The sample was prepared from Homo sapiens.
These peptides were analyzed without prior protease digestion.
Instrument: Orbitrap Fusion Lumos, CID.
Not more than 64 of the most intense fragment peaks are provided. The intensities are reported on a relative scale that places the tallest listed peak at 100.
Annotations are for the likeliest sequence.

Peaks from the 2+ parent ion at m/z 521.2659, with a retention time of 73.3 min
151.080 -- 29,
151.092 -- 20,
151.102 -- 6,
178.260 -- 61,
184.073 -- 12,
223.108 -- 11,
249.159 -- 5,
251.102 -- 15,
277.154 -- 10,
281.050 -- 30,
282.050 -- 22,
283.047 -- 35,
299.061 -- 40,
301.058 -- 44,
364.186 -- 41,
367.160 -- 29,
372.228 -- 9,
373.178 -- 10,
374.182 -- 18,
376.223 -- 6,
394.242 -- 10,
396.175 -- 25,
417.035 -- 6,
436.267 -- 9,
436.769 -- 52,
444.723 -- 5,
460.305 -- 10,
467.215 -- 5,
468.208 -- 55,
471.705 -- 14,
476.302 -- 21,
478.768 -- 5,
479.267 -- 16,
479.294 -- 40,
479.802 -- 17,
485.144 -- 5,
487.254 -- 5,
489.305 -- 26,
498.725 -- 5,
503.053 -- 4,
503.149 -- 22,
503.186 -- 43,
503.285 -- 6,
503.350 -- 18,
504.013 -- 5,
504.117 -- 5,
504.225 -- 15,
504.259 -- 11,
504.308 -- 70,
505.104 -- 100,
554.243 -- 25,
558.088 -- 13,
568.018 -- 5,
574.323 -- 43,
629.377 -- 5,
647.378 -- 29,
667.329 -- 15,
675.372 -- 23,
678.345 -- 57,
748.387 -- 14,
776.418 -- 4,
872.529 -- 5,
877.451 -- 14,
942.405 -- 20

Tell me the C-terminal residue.
It is phenylalanine (F).

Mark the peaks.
{"y3+": 367.160, "y4+": 468.208, "y6+": 678.345, "b2+": 251.102, "b3+": 364.186, "b5+": 574.323, "b6+": 675.372, "a2+": 223.108}

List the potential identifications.
- SYLPITSNF - firm, 99%
Probably mixed in: IYVISAETF/2 at m/z 521.78, with b2+ 277.154, b3+ 376.223, y3+ 396.175, y4+ 467.215, b4+ 489.305, y5+ 554.243, b6+ 647.378, y6+ 667.329, b7+ 776.418